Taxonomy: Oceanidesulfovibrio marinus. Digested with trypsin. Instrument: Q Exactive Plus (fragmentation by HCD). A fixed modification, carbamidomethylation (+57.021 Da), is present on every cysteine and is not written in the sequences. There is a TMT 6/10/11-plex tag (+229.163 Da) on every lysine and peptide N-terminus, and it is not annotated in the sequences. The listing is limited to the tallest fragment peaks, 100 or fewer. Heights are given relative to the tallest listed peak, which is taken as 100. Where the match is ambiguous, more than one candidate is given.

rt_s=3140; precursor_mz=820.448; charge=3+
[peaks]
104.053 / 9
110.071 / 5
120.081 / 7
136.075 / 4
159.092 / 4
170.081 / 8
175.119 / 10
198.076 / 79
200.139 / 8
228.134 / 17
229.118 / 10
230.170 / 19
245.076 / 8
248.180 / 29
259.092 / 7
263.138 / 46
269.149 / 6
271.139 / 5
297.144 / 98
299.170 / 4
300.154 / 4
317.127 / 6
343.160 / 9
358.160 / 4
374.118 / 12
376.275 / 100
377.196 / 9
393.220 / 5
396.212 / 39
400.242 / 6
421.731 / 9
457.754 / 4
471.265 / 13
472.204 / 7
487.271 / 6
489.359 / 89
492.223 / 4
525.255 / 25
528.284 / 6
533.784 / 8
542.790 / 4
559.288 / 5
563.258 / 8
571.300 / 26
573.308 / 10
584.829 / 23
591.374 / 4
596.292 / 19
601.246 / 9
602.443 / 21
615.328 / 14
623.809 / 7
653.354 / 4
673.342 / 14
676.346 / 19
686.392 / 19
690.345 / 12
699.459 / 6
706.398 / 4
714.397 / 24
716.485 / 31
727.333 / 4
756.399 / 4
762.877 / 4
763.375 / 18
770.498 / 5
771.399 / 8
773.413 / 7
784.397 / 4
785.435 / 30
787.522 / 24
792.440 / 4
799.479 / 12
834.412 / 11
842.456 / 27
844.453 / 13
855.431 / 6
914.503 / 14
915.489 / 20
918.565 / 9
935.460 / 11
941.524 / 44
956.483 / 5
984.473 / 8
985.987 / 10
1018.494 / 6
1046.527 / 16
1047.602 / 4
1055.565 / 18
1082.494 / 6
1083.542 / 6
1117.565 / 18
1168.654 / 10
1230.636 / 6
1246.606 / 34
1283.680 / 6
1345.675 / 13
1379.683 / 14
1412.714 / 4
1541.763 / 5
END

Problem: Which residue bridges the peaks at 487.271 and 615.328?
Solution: Observed difference: 128.057. Matching residue: glutamine (Q). Residue mass: 128.059.

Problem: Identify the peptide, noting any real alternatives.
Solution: QEQVAGVNLDEEMANLIK
Estimated probability: 99%
Next best: n/a

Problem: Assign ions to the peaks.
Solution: M immonium = 104.05, internal VAG = 228.13, intact tag = 230.17, internal GVN = 271.14, internal QVA = 299.17, internal MAN = 317.13, internal NLD = 343.16, internal LDE = 358.16, internal DEE = 374.12, y1 = 376.28, internal NLDE = 472.20, b2 = 487.27, y2 = 489.36, y3 = 602.44, b3 = 615.33, y4-17 = 699.46, b4 = 714.40, y4 = 716.49, y5-17 = 770.50, b5 = 785.44, y5 = 787.52, b6 = 842.46, y6 = 918.57, b7 = 941.52, y7 = 1047.60, b8 = 1055.57, b9 = 1168.65, b10 = 1283.68, b11 = 1412.71, b12 = 1541.76